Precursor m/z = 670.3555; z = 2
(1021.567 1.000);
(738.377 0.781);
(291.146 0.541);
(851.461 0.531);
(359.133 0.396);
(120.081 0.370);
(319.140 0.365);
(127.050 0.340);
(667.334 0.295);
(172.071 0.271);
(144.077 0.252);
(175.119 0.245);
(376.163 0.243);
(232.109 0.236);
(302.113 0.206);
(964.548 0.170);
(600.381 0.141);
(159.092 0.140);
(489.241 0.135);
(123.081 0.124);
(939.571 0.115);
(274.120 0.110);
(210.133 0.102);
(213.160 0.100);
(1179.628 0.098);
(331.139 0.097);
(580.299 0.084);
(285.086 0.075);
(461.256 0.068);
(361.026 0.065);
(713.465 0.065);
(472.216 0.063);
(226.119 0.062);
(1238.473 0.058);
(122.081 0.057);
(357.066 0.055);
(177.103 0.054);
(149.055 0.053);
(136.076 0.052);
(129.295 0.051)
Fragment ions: 175.119 (y1) | 667.334 (y5) | 738.377 (y6) | 851.461 (y7) | 964.548 (y8) | 1021.567 (y9) | 172.071 (b1) | 319.140 (b2) | 376.163 (b3) | 489.241 (b4) | 302.113 (b2-17) | 359.133 (b3-17) | 472.216 (b4-17) | 144.077 (a1) | 291.146 (a2) | 120.081 (immonium F) | 136.076 (immonium Y)
Candidate: (cam)-NFGLIASYLER
Match confidence: about even, 55%
Close rivals: none

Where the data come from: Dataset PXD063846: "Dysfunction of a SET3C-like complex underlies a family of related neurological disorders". Species: Mus musculus. Experimental condition: strain: Flp-In T-REx 293; material: cells; genotype: TBLR1 knockout; treatment: bait: wild-type TBLR1-mCherry. The proteins were cleaved with trypsin. The spectra were recorded with HCD fragmentation.